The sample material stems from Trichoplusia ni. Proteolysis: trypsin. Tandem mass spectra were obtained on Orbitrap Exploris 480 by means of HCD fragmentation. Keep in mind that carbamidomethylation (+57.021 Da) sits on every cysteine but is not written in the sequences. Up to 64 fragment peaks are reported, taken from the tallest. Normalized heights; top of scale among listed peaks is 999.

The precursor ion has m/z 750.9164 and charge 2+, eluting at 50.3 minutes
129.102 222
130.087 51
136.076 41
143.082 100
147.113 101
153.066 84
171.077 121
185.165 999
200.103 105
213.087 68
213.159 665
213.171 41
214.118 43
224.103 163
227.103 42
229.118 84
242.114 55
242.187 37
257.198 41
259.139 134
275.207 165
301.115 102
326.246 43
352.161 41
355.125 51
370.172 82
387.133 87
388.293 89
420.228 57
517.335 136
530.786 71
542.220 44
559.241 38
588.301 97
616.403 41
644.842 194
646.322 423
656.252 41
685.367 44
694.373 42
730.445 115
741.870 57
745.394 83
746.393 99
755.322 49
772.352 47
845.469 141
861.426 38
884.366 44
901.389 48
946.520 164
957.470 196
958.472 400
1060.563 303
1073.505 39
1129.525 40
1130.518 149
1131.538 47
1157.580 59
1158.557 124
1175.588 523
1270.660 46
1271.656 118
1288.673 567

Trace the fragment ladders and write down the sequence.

Neutral precursor mass: 1499.818 Da, from m/z 750.9164 at charge 2+.

In the y series, reading runs from the C-terminus and begins at water plus a proton (19.018):
y1 147.113: +128.095 = K
y2 275.207: +128.094 = K
y3 388.293: +113.086 = L/I
y4 517.335: +129.042 = E
y5 616.403: +99.068 = V
y6 730.445: +114.042 = N
y7 845.469: +115.024 = D
y8 946.520: +101.051 = T
y9 1060.563: +114.043 = N
y10 1175.588: +115.025 = D
y11 1288.673: +113.085 = L/I
MH+ exceeds the last y ion by 212.15, corresponding to a mass that would fit L/I + V

b ladder as read from the N-terminus, with a proton (1.007) as the base:
b2 213.159: +212.152 = a mass that would fit L/I + V
b3 326.246: +113.087 = L/I

Reading, N- to C-terminus: [212.152 Da]LDNTDNVELKK (unresolved stretches are given as masses). Read L as L or I.

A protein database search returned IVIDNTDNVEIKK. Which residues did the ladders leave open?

The gap of 212.152 is IV, calculated 212.152.
The peptide's calculated mass is 1499.820 Da.

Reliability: firm, 99%
Labelled peaks: [(147.113, "y1"), (275.207, "y2"), (388.293, "y3"), (517.335, "y4"), (616.403, "y5"), (730.445, "y6"), (845.469, "y7"), (946.520, "y8"), (1060.563, "y9"), (530.786, "y9²⁺"), (1175.588, "y10"), (588.301, "y10²⁺"), (1288.673, "y11"), (644.842, "y11²⁺"), (694.373, "y12²⁺"), (213.159, "b2"), (326.246, "b3"), (129.102, "y1-H2O"), (130.087, "y1-NH3"), (257.198, "y2-H2O"), (1157.580, "y10-H2O"), (1158.557, "y10-NH3"), (1270.660, "y11-H2O"), (1271.656, "y11-NH3"), (685.367, "y12-H2O²⁺"), (185.165, "a2"), (214.118, "internal NV"), (229.118, "internal ID"), (242.187, "internal IK")]